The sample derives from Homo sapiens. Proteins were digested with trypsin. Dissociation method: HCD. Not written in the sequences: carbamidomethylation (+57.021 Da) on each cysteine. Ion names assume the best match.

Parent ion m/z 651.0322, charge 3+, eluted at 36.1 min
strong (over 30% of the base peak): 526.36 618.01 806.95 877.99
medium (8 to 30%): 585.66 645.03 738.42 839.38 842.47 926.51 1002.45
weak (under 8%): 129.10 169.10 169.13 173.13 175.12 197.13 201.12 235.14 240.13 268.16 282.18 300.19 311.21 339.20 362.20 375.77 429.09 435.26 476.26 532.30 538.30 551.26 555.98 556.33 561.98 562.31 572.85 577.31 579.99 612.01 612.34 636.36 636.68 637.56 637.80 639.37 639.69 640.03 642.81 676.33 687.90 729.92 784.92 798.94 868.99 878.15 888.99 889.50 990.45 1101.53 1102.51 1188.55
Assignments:
  175.12 y1
  556.33 y4
  572.85 y9^2
  687.90 y11^2
  738.42 y12^2
  806.95 y13^2
  842.47 y14^2
  561.98 y14^3
  877.99 y15^2
  585.66 y15^3
  926.51 y16^2
  618.01 y16^3
  197.13 b2
  268.16 b3
  339.20 b4
  476.26 b5
  577.31 b6
  888.99 b16^2
  169.13 a2
  311.21 a4
  645.03 precursor-H2O^3
  240.13 internal-PAA
  562.31 y14^3+i
Putative peptide: VPAAHTTEVTFLKPQRR (confidence 0.99)
Chemical formula: C87H143N27O24
Precursor error: -2.6 ppm
Matched intensity: 65%
Cleavages seen: 9 of 16
From protein: Protein cordon-bleu (COBL, O75128)
Precursor neutral mass: 1950.075 Da
Residues the ladder does not order: T7-E8, V9-K13, P14-R16